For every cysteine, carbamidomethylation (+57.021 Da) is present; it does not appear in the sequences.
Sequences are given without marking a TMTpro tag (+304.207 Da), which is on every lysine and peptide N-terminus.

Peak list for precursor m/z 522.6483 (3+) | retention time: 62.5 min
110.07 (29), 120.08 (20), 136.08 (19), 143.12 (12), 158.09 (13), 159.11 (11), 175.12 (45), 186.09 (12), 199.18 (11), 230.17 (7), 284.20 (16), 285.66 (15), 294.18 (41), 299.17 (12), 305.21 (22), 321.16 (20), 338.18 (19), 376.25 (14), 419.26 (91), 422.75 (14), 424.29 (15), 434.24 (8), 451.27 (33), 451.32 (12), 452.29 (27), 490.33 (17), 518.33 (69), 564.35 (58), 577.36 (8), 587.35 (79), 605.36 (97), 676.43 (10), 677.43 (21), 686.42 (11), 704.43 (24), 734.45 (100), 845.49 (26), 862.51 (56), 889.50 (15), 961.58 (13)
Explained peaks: 136.08 (imm(Y)), 158.09 (y1-NH3+), 175.12 (y1+), 186.09 (int QG), 284.20 (int GII), 299.17 (int QGI), 305.21 (cleaved tag), 321.16 (y2-NH3+), 338.18 (y2+), 419.26 (b1+), 434.24 (y3-NH3+), 451.27 (y3+), 490.33 (a2+), 518.33 (b2+), 564.35 (y4+), 577.36 (a3+), 587.35 (b3-H2O+), 605.36 (b3+), 676.43 (a4+), 677.43 (y5+), 686.42 (b4-H2O+), 704.43 (b4+), 734.45 (y6+), 845.49 (y7-NH3+), 862.51 (y7+), 889.50 (b6+), 961.58 (y8+)
First choice: NVSVQGIIIYR - very strong
PTMs: only the fixed ones
Elemental formula: C65[13C]7H121N17[15N]2O19
Precursor error: -2.0 ppm
Intensity explained: 80%
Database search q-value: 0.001
Precursor neutral mass: 1564.923 Da
Specificity: one end was not made by the enzyme

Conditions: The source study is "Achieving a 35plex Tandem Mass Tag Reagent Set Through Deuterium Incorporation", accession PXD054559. Taxon: Homo sapiens. Recorded for this sample: material: cells. Protein digestion was performed with trypsin. Fragmentation = HCD.